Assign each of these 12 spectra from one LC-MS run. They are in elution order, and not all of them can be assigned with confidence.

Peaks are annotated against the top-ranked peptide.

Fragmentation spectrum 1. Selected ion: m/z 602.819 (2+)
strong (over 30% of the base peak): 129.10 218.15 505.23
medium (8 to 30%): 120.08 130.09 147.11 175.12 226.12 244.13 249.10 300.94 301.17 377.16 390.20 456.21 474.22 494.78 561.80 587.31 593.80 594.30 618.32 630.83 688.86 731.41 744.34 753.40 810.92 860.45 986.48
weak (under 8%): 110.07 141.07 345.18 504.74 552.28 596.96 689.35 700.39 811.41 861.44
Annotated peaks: 129.10 y1-18 | 130.09 y1-17 | 147.11 y1 | 218.15 y2 | 244.13 internal DK | 345.18 b3 | 390.20 y4 | 456.21 b4-18 | 474.22 b4 | 494.78 y9^2 | 505.23 y5 | 552.28 y10^2 | 587.31 b5 | 593.80 parent-18^2 | 594.30 parent-17^2 | 618.32 y6 | 700.39 b6 | 731.41 y7 | 860.45 y8
Peptide: TDKELIDGDAK (prob. 90%)
Explained intensity: 65%

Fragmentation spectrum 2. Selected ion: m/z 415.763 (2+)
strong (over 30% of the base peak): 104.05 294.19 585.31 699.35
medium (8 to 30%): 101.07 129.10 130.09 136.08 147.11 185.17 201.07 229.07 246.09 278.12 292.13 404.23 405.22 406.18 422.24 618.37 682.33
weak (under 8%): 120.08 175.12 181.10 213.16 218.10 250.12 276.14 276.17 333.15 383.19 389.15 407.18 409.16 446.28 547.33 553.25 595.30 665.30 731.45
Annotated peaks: 129.10 y1-18 | 130.09 y1-17 | 147.11 y1 | 185.17 a2 | 213.16 b2 | 446.28 y4 | 547.33 y5 | 618.37 y6 | 731.45 y7
Peptide: VIATNGKK (prob. 90%)
Explained intensity: 17%

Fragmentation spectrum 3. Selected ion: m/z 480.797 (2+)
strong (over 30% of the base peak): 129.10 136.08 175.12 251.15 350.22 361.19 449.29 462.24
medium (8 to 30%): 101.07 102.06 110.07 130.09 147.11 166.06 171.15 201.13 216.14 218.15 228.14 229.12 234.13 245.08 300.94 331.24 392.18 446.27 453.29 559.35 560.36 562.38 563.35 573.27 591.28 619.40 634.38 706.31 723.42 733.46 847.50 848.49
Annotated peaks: 129.10 y1-18 | 130.09 y1-17 | 147.11 y1 | 228.14 b2 | 563.35 y5 | 634.38 y6 | 733.46 y7 | 847.50 y8
Peptide: INVATTITK (prob. 90%)
Explained intensity: 18%
Probable second peptide in the scan: IHVVLGNDETGER, charge 3, m/z 480.25; its peaks: 175.12 y1 | 251.15 b2 | 350.22 b3 | 361.19 y3 | 449.29 b4 | 462.24 y4 | 562.38 b5 | 591.28 y5 | 619.40 b6 | 706.31 y6

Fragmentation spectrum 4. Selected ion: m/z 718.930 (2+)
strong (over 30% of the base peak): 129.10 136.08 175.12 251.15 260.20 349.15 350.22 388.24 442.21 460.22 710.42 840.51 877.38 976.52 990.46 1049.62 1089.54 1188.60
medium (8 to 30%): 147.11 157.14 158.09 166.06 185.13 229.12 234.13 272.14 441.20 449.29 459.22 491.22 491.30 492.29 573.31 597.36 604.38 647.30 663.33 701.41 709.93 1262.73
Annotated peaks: 157.14 a2 | 158.09 y1-17 | 175.12 y1 | 185.13 b2 | 272.14 y2-17 | 388.24 y3 | 597.36 b7 | 709.93 parent-18^2 | 710.42 parent-17^2 | 840.51 y7 | 1049.62 b11 | 1262.73 b13
Peptide: LAAGAGRPIIEVNR (prob. 90%)
Explained intensity: 31%; Organism: Leuconostoc gasicomitatum
Probable second peptide in the scan: IHVVLGNDETGER, charge 2, m/z 719.88; its peaks: 251.15 b2 | 350.22 b3 | 449.29 b4 | 877.38 y8 | 990.46 y9 | 1188.60 y11

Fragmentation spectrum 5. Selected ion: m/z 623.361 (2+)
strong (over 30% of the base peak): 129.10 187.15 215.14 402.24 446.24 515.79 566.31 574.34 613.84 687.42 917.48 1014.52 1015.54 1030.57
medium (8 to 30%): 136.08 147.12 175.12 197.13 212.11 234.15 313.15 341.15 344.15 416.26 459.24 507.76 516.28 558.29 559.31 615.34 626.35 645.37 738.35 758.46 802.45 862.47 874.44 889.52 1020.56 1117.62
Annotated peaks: 175.12 y1 | 559.31 y10^2 | 889.52 y8 | 1020.56 y9 | 1117.62 y10
Peptide: KPMTLSQLTAR (prob. 90%)
Explained intensity: 8%
Probable second peptide in the scan: ITLDDIKPSSR, charge 2, m/z 622.85; its peaks: 215.14 b2 | 446.24 y4 | 558.29 b5 | 574.34 y5 | 687.42 y6 | 802.45 y7 | 917.48 y8 | 1030.57 y9

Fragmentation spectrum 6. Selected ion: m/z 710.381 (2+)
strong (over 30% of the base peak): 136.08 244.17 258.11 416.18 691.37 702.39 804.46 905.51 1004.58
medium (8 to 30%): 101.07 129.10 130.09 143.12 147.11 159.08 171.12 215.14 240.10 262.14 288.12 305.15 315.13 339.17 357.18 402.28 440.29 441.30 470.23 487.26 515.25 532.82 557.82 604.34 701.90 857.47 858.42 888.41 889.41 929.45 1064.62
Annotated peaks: 101.07 imm. Q | 129.10 y1-18 | 130.09 y1-17 | 147.11 y1 | 159.08 b2 | 215.14 internal TL | 240.10 internal EQ-18 | 258.11 internal EQ | 288.12 b3 | 315.13 internal GEQ | 339.17 internal EQV-18 | 357.18 internal EQV | 402.28 y4 | 416.18 b4 | 487.26 a5 | 515.25 b5 | 557.82 y11-18^2 | 604.34 y6 | 691.37 y7 | 804.46 y8 | 905.51 y9 | 1004.58 y10
Peptide: TGEQVTLSSDAALK (prob. 99%)
Explained intensity: 58%

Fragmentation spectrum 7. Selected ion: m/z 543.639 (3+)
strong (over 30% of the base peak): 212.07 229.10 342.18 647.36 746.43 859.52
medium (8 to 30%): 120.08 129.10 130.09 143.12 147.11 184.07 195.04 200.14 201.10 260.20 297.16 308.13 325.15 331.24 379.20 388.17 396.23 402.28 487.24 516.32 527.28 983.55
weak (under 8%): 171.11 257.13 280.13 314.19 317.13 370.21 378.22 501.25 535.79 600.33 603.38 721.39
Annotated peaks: 129.10 y1-18 | 130.09 y1-17 | 143.12 a2 | 147.11 y1 | 171.11 b2 | 331.24 y3 | 370.21 b4 | 721.39 y13-17^2
Peptide: AVQALTEIKNDDLAK (prob. 90%)
Explained intensity: 12%; Organism: Leuconostoc gasicomitatum

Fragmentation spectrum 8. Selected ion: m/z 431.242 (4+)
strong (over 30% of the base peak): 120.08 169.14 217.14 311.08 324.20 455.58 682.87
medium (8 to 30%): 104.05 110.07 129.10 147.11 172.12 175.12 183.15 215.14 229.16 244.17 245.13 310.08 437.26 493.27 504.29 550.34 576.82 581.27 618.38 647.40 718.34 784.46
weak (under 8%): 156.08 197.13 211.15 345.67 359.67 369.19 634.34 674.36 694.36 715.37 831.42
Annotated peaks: 104.05 imm. M | 110.07 imm. H | 175.12 y1 | 183.15 internal IP-28 | 211.15 internal IP | 217.14 a2 | 245.13 b2 | 324.20 y5^2 | 369.19 internal PDR | 437.26 y3 | 455.58 y11^3 | 493.27 y12^3 | 550.34 y4 | 576.82 y9^2 | 581.27 internal PDRPD | 634.34 y10^2 | 647.40 y5 | 674.36 y11-17^2 | 682.87 y11^2 | 718.34 internal PDRPDH | 784.46 y6
Peptide: LMIPDRPDHPIVYR (prob. 99%)
Explained intensity: 64%; Organism: Leuconostoc gasicomitatum

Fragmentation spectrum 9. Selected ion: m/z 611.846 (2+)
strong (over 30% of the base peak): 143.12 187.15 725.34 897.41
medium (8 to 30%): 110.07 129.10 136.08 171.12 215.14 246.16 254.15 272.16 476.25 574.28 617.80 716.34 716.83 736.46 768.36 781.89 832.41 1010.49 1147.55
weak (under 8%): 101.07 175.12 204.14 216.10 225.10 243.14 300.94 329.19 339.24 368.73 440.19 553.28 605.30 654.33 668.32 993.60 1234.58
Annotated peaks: 136.08 imm. Y | 204.14 y2 | 243.14 y5-18^2
Peptide: KYDVITAIDGK (prob. 60%)

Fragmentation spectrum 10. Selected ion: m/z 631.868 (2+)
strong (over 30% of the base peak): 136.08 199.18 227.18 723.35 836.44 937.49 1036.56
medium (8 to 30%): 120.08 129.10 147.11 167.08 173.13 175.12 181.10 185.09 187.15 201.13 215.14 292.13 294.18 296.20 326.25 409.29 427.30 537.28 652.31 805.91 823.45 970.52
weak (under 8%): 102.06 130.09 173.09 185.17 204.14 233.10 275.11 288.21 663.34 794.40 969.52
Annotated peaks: 120.08 imm. F | 173.13 internal VT-28 | 175.12 y1 | 187.15 internal TI-28 | 199.18 a2 | 201.13 internal VT | 215.14 internal TI | 227.18 b2 | 326.25 b3 | 409.29 b4-18 | 427.30 b4 | 537.28 y4 | 652.31 y5 | 723.35 y6 | 836.44 y7 | 937.49 y8 | 1036.56 y9
Peptide: LIVTIADQSFR (prob. 99%)
Explained intensity: 66%

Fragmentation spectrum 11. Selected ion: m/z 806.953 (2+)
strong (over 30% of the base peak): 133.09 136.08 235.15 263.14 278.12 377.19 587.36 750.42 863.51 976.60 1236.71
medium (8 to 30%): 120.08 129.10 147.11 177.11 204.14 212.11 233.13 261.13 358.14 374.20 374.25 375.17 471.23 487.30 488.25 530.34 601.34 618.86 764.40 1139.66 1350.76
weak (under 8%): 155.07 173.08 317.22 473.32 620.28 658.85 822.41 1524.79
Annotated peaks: 129.10 y1-18 | 136.08 imm. Y | 147.11 y1 | 204.14 y2 | 212.11 internal NP | 233.13 internal PY-28 | 235.15 a2 | 261.13 internal PY | 263.14 b2 | 278.12 internal YN | 317.22 y3 | 374.25 y4 | 375.17 internal YNP | 377.19 b3 | 487.30 internal PYLI | 530.34 y6 | 587.36 y7 | 618.86 y12^2 | 620.28 b5-17 | 750.42 y8 | 863.51 y9 | 976.60 y10 | 1139.66 y11 | 1236.71 y12 | 1350.76 y13
Peptide: VYNPYLIYGGVGLGK (prob. 99%)
Explained intensity: 83%

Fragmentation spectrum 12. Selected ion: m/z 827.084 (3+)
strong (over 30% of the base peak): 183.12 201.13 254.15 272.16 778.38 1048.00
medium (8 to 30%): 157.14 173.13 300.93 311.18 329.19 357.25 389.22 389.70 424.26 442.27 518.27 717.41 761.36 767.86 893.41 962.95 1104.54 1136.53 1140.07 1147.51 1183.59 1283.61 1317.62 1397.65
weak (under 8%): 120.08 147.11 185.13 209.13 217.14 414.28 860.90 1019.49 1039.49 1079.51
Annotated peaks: 120.08 imm. F | 147.11 y1 | 157.14 internal AL-28 | 173.13 a2 | 183.12 b2-18 | 185.13 internal AL | 201.13 b2 | 254.15 b3-18 | 272.16 b3 | 329.19 internal SALG | 389.22 y3 | 389.70 y6^2 | 414.28 a5 | 424.26 b5-18 | 442.27 b5 | 518.27 y4 | 761.36 y6-17 | 767.86 y13^2 | 778.38 y6 | 860.90 y14^2 | 893.41 y7 | 962.95 y16^2 | 1019.49 y17^2 | 1039.49 y18-17^2 | 1048.00 y18^2 | 1079.51 y9 | 1104.54 y19^2 | 1136.53 y10 | 1140.07 y20^2 | 1183.59 y21^2 | 1283.61 y11 | 1397.65 y12
Peptide: ISALGLGFWHNFGSVDPYENQK (prob. 99%)
Explained intensity: 88%

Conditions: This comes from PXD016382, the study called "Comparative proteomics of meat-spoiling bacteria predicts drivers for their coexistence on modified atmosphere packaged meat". Sample details: material: bacterial cells; medium: meat simulation medium; time: exponential growth phase. Proteins were digested with trypsin. Instrument = Q Exactive HF-X; fragmentation = HCD.